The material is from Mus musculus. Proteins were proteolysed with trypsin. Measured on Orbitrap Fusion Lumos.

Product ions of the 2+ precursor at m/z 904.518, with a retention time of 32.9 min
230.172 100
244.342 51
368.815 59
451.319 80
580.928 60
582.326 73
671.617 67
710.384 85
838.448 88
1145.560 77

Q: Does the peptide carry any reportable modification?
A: Reportable modification: yes; a TMTpro tag on the N-terminus and a TMTpro tag on K10.

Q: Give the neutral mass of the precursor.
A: 1807.021 Da = 2 × (m/z − 1.00728).

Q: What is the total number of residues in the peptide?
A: The peptide has 10 residues.

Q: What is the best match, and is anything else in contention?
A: [+304.2071]-NYQQGSYVIK[+304.2071] (almost certain, 99%)

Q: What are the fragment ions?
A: y1+ (451.319), b2+ (582.326), b3+ (710.384), b4+ (838.448), b7+ (1145.560)

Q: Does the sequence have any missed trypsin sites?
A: No missed cleavages.

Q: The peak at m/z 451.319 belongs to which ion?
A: The m/z 451.319 peak is y1+, meaning the last residue (K), charge 1+.

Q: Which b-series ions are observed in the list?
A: b2, b3, b4 and b7.